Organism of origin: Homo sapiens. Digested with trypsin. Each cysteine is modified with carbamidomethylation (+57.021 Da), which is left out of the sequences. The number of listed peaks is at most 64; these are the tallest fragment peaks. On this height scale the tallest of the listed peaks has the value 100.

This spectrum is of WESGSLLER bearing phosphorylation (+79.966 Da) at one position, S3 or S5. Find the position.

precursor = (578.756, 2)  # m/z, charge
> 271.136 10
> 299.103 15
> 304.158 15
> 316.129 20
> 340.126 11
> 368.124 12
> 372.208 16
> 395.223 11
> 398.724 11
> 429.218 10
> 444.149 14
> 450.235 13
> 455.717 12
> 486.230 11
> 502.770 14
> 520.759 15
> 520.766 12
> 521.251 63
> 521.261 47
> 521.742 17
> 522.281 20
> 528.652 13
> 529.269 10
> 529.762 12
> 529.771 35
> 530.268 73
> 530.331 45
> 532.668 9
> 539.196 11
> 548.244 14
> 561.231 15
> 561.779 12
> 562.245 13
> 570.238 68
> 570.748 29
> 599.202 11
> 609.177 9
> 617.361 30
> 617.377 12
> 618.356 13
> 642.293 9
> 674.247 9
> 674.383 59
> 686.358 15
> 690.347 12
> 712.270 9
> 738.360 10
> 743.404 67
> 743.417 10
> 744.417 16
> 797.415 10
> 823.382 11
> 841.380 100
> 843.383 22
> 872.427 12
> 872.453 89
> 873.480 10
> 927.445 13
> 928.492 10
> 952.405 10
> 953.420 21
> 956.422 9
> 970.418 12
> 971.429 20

Putting the modification on S3 matches y5 at 617.361 and y6 at 674.383; putting it on S5 does not. The modified residue is S3: WES[+79.9663]GSLLER.

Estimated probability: 99%
Annotated peaks:
304.158  y2
530.331  y4
617.361  y5
674.383  y6
841.380  y7
970.418  y8
316.129  b2
743.404  y7-H3PO4
823.382  y7-H2O
372.208  y7-H3PO4++
872.453  y8-H3PO4
952.405  y8-H2O
609.177  b5-H2O
642.293  b6-H3PO4
529.771  precursor-H3PO4++
570.238  precursor-NH3++